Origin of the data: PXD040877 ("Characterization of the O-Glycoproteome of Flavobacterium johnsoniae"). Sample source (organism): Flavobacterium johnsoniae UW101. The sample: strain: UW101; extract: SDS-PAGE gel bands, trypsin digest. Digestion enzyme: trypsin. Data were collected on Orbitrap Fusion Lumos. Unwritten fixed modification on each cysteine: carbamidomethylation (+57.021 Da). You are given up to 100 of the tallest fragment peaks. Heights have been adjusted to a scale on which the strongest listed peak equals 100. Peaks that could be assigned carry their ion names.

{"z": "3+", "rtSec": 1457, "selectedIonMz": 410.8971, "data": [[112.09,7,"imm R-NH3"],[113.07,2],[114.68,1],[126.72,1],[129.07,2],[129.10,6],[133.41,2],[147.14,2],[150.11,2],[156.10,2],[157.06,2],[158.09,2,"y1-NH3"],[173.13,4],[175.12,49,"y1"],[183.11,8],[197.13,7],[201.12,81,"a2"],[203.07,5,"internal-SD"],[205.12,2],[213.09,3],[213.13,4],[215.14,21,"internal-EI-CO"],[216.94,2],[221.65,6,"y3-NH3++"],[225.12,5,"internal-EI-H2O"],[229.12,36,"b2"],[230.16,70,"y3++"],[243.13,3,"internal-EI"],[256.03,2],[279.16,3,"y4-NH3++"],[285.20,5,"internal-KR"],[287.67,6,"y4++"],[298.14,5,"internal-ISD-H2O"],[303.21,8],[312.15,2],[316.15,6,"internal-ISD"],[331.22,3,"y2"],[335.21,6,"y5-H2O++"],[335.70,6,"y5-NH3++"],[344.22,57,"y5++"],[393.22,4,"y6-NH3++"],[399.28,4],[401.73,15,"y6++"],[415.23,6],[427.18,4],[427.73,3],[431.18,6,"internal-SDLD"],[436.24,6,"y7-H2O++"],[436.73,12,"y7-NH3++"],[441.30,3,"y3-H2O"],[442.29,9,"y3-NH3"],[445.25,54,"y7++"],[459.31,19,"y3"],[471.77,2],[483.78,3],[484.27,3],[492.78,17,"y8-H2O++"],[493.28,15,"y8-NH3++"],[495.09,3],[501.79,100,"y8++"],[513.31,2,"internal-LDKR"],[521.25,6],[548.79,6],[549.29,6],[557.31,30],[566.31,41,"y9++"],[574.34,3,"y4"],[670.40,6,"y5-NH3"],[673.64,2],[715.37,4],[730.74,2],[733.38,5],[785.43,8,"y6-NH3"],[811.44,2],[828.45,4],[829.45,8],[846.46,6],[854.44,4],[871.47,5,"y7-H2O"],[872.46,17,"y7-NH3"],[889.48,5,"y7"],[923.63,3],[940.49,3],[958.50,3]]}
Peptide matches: {"VEISDLDKRR": "99%"}
Modifications: none
Monoisotopic mass: 1229.6728 Da
Explained intensity: 79%
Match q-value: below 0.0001
From protein: Hypothetical lipoprotein (Fjoh_1907, A5FIN2)
Location: 49-58
Protein's organism: Flavobacterium johnsoniae
Measured neutral mass: 1229.669 Da
Stretches of unproven order: none